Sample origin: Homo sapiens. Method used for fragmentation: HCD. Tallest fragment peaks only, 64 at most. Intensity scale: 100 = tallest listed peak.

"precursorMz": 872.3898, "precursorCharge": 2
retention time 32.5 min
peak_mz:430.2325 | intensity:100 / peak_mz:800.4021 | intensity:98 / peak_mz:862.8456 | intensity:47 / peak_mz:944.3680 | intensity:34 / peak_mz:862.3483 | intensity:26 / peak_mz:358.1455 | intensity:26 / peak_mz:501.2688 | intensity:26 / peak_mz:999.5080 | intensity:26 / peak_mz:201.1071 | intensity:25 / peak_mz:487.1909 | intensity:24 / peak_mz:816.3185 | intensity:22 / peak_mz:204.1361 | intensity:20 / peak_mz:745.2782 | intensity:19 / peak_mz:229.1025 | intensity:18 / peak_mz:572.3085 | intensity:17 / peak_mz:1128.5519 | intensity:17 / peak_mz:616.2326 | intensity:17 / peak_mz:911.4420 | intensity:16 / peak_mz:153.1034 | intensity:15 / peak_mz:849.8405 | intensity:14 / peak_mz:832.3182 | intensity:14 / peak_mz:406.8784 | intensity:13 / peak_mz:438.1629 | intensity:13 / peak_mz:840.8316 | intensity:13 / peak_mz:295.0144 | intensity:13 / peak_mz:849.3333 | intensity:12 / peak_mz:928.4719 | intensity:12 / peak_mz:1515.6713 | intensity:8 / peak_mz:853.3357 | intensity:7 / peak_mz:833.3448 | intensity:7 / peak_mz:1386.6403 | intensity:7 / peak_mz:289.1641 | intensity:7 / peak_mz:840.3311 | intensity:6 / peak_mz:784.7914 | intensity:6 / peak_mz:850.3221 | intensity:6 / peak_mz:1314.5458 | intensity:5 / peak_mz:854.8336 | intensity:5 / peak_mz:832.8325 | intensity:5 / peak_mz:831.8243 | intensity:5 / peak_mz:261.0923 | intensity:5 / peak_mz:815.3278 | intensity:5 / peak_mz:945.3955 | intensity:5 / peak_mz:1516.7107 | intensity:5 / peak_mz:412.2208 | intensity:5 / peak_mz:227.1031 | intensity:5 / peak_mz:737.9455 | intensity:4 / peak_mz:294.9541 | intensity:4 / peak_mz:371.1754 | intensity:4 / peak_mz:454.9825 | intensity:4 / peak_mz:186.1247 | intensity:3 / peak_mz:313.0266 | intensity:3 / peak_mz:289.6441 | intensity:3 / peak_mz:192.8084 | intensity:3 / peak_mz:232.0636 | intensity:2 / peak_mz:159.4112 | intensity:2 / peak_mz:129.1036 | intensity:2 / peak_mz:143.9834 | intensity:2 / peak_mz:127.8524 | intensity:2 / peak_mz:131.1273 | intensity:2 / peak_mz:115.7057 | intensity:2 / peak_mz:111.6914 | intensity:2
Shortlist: {"PMEEEEAQPMAAPEGK": "99%"}
Precursor error: +9.1 ppm | Share of listed intensity explained: 66% | Backbone bonds with an ion: 11 of 15 | Measured neutral mass: 1742.765 Da | Residues the ladder does not order: P1-M2, P9-M10, P13-E14, G15-K16
Labelled peaks: y2 at 204.1361; y4 at 430.2325; y5 at 501.2688; y6 at 572.3085; y8 at 800.4021; y9 at 928.4719; y10 at 999.5080; y11 at 1128.5519; y13 at 1386.6403; y14 at 1515.6713; b2 at 229.1025; b3 at 358.1455; b4 at 487.1909; b5 at 616.2326; b6 at 745.2782; b7 at 816.3185; b8 at 944.3680; b12 at 1314.5458; y1-H2O at 129.1036; y2-H2O at 186.1247; y4-H2O at 412.2208; y9-NH3 at 911.4420; a2 at 201.1071; internal-PE at 227.1031; internal-ME at 261.0923; internal-PMAA at 371.1754